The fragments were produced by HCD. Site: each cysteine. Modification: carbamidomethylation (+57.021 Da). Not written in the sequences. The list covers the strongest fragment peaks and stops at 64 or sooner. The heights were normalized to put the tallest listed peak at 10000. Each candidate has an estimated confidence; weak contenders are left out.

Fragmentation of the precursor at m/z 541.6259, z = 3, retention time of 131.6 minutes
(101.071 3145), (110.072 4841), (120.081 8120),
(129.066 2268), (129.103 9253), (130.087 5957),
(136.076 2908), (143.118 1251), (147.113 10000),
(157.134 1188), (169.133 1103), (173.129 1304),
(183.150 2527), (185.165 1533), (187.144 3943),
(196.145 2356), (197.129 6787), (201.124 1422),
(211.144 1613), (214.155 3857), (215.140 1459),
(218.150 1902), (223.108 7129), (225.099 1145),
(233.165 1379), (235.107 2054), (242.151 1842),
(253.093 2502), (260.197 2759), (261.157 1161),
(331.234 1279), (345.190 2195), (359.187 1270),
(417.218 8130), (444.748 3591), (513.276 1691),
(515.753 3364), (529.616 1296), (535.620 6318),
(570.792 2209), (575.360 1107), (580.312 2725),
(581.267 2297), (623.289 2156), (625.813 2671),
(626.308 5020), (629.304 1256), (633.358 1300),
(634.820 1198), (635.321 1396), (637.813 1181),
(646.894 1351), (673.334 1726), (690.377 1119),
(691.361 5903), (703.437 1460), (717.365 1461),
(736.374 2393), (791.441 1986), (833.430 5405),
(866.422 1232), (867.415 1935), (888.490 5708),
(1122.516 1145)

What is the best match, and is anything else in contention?
QILQDHPTDMLALK (secure)

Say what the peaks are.
147.113: y1 | 260.197: y2 | 331.234: y3 | 575.360: y5 | 791.441: y7 | 888.490: y8 | 444.748: y8++ | 513.276: y9++ | 570.792: y10++ | 634.820: y11++ | 691.361: y12++ | 242.151: b2 | 129.103: y1-H2O | 130.087: y1-NH3 | 625.813: y11-H2O++ | 626.308: y11-NH3++ | 580.312: b5-H2O | 717.365: b6-H2O | 359.187: b6-H2O++ | 515.753: b9-H2O++ | 581.267: b10-H2O++ | 637.813: b11-H2O++ | 673.334: b12-H2O++ | 101.071: a1 | 214.155: a2 | 535.620: parent-H2O+++ | 225.099: int DH-CO | 253.093: int DH | 110.072: imm. H | 635.321: y11++ iso1

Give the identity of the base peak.
Ion: y1. m/z: 147.113. Corresponds to the last residue (K), charge 1+.

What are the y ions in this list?
y1, y2, y3, y5, y7, y8, y9, y10, y11 and y12.

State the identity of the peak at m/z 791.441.
m/z 791.441 = y7; the last 7 residues (TDMLALK), charge 1+.

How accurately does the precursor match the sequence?
Calculation gives m/z 541.6239, hence an error of +3.7 ppm.